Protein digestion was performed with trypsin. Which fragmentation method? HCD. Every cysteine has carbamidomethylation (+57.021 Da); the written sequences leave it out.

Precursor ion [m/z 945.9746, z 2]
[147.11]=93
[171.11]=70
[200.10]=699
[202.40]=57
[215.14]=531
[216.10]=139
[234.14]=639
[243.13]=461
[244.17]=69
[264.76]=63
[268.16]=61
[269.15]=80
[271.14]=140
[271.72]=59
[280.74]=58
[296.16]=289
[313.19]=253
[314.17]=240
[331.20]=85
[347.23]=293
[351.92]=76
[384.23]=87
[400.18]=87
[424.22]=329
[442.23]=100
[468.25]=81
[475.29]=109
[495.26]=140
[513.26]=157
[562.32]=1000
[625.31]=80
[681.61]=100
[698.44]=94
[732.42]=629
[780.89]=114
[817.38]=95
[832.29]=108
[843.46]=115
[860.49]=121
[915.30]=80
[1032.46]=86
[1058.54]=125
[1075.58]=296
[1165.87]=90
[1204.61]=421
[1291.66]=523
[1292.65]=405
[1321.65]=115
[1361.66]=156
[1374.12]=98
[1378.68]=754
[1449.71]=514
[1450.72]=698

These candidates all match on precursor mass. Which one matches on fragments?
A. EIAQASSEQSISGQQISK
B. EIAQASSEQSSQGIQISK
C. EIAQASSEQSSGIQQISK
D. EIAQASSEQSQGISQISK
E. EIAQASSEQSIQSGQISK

The answer is D, EIAQASSEQSQGISQISK. Matched b and y ions per candidate: 14 for A, 14 for B, 14 for C, 16 for D and 14 for E.

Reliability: 0.99
Peak assignments: 562.32 (y5); 1378.68 (y13); 200.10 (internal AQ); 1450.72 (y14 isotope); 234.14 (y2); 732.42 (y7); 215.14 (a2); 1291.66 (y12); 1449.71 (y14); 243.13 (b2); 1204.61 (y11); 424.22 (b4-H2O); 1075.58 (y10); 347.23 (y3); 296.16 (b3-H2O); 313.19 (internal IAQ); 314.17 (b3); 513.26 (b5); 1361.66 (y13-NH3); 271.14 (internal AQA); 495.26 (b5-H2O); 216.10 (internal QS); 1058.54 (y10-NH3); 860.49 (y8); 843.46 (y8-NH3); 780.89 (y15-NH3 2+); 475.29 (y4); 442.23 (b4); 147.11 (y1); 384.23 (internal IAQA); 171.11 (internal GI)